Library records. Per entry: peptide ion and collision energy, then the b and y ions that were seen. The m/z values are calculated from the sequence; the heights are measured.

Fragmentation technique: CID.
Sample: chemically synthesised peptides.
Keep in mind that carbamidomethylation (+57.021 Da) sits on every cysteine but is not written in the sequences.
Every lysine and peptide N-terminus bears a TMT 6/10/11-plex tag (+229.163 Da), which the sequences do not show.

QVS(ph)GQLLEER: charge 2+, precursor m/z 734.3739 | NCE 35
(304.162,410)[y2] (330.190,60)[y5++] (358.229,260)[b1]
(433.204,160)[y3] (457.297,200)[b2] (506.229,30)[y8++]
(546.288,210)[y4] (555.763,20)[y9++] (624.296,20)[b3]
(659.372,200)[y5] (681.317,20)[b4] (787.431,40)[y6]
(809.376,160)[b5] (844.452,999)[y7] (922.460,160)[b6]
(1011.451,120)[y8] (1035.544,160)[b7] (1110.519,100)[y9]
(1164.586,250)[b8] (1293.629,130)[b9]

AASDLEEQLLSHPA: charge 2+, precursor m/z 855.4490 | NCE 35
(301.207,81)[b1] (324.167,81)[y3] (372.244,81)[b2]
(411.199,108)[y4] (459.276,54)[b3] (524.283,81)[y5]
(568.801,27)[y10++] (574.303,540)[b4] (637.367,81)[y6]
(669.830,891)[y12++] (687.387,378)[b5] (705.349,81)[y13++]
(762.399,729)[b12++] (765.425,189)[y7] (810.925,999)[b13++]
(816.430,729)[b6] (894.468,81)[y8] (945.473,297)[b7]
(1023.511,54)[y9] (1073.531,594)[b8] (1136.595,243)[y10]
(1186.615,594)[b9] (1251.622,27)[y11] (1299.699,837)[b10]
(1338.654,54)[y12] (1386.731,756)[b11] (1409.691,81)[y13]
(1523.790,81)[b12]

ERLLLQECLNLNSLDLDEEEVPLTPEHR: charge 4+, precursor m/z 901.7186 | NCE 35
(312.178,90)[y2] (359.213,20)[b1] (376.706,70)[y6++]
(402.875,10)[y10+++] (425.233,150)[y7++] (441.220,20)[y3]
(474.767,40)[y8++] (484.232,10)[y12+++] (491.816,60)[b6++]
(521.927,30)[y13+++] (538.273,160)[y4] (539.288,90)[y9++]
(556.337,70)[b7++] (560.269,20)[y14+++] (603.809,20)[y10++]
(628.398,30)[b3] (636.353,80)[b8++] (639.321,70)[y5]
(664.988,30)[y17+++] (668.331,40)[y11++] (692.895,110)[b9++]
(725.844,20)[y12++] (741.482,70)[b4] (749.916,90)[b10++]
(752.405,70)[y6] (778.392,40)[y20+++] (782.386,60)[y13++]
(806.458,200)[b11++] (831.736,110)[y21+++] (839.900,140)[y14++]
(849.458,999)[y7] (854.566,140)[b5] (863.480,340)[b12++]
(874.750,529)[y22+++] (906.996,40)[b13++] (917.436,30)[y23+++]
(939.958,50)[y16++] (948.526,90)[y8] (955.131,80)[y24+++]
(963.538,440)[b14++] (982.625,30)[b6] (992.826,40)[y25+++]
(996.979,60)[y17++] (1021.051,260)[b15++] (1030.520,20)[y26+++]
(1053.521,30)[y18++] (1077.569,300)[y9] (1110.543,40)[y19++]
(1111.667,40)[b7] (1135.107,240)[b17++] (1143.918,60)[b27+++]
(1167.085,20)[y20++] (1199.628,130)[b18++] (1206.611,30)[y10]
(1264.149,50)[b19++] (1271.698,20)[b8] (1311.621,10)[y22++]
(1328.671,430)[b20++] (1335.654,10)[y11] (1378.205,539)[b21++]
(1426.731,30)[b22++] (1432.193,10)[y24++] (1450.681,30)[y12]
(1483.273,20)[b23++] (1498.825,20)[b10] (1533.797,10)[b24++]
(1646.845,50)[b26++] (1678.792,10)[y14]

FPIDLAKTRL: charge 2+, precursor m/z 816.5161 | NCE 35
(377.239,440)[b1] (389.251,10)[y3] (409.276,20)[y5++]
(465.819,120)[y6++] (474.291,30)[b2] (587.375,50)[b3]
(622.394,20)[b7++] (628.400,300)[y9++] (672.918,30)[b8++]
(702.402,889)[b4] (746.509,40)[y4] (750.969,390)[b9++]
(817.546,20)[y5] (886.524,30)[b6] (930.630,939)[y6]
(1045.657,80)[y7] (1158.741,20)[y8] (1243.781,20)[b7]
(1255.794,999)[y9] (1344.829,10)[b8]

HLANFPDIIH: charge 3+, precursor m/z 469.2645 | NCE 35
(156.077,90)[y1] (240.660,120)[b2++] (269.161,60)[y2]
(276.179,190)[b3++] (297.666,250)[y5++] (333.200,729)[b4++]
(367.229,210)[b1] (371.200,130)[y6++] (382.245,70)[y3]
(406.734,500)[b5++] (428.222,50)[y7++] (455.261,110)[b6++]
(480.313,110)[b2] (497.272,90)[y4] (512.774,100)[b7++]
(520.282,20)[y9++] (551.350,180)[b3] (569.316,370)[b8++]
(594.325,999)[y5] (625.858,130)[b9++] (665.393,190)[b4]
(741.393,100)[y6] (812.462,130)[b5] (855.436,150)[y7]

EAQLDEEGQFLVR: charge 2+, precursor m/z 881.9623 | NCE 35
(359.213,260)[b1] (360.214,40)[y6++] (387.271,40)[y3]
(430.250,230)[b2] (489.256,30)[y8++] (534.340,90)[y4]
(546.770,20)[y9++] (558.308,310)[b3] (662.398,70)[y5]
(671.393,250)[b4] (702.859,20)[y12++] (719.420,519)[y6]
(786.419,999)[b5] (848.462,270)[y7] (915.462,250)[b6]
(977.505,909)[y8] (1044.505,390)[b7] (1092.532,270)[y9]
(1101.526,90)[b8] (1205.616,220)[y10] (1229.585,170)[b9]
(1333.675,90)[y11] (1376.653,100)[b10] (1404.712,270)[y12]
(1489.737,110)[b11] (1588.806,180)[b12]